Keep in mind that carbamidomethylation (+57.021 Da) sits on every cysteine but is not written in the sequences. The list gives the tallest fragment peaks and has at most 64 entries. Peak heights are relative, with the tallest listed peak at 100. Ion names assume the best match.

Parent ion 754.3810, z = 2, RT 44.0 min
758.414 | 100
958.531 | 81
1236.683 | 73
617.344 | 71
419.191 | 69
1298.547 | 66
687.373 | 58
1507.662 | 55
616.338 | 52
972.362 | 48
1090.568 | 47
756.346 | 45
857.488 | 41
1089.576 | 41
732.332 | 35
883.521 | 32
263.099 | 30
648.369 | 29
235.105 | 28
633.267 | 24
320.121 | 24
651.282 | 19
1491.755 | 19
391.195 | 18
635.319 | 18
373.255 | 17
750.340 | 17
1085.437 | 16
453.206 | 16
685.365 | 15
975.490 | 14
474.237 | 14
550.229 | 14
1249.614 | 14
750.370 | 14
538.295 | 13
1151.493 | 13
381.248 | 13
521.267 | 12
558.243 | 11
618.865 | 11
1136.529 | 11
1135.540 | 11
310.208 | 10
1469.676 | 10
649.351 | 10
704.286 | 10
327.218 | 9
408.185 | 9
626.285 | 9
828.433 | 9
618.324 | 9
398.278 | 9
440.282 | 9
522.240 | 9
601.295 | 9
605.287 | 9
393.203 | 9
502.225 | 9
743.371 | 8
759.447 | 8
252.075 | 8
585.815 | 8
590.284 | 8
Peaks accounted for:
373.255  y3
616.338  y6
687.373  y7
758.414  y8
857.488  y9
958.531  y10
1089.576  y11
263.099  b2
320.121  b3
419.191  b4
550.229  b5
651.282  b6
750.340  b7
585.815  y12-18^2
633.267  b6-18
732.332  b7-18
235.105  a2
391.195  a4
522.240  a5
Best candidate: DFGVMTVAAGADVVR, 0.99
Modifications: none; Molecular formula: C65H106N18O21S; Theoretical neutral mass: 1506.7501 Da; Mass error: -1.7 ppm; Protein: Acetylornithine aminotransferase 1 (argD1, Q9AAL3); Organism: Caulobacter vibrioides

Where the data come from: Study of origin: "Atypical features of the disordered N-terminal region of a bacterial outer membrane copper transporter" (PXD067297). The sample comes from Caulobacter vibrioides NA1000. Recorded for this sample: strain: NA1000; medium: PYE. Enzyme: trypsin. Instrument: timsTOF Pro.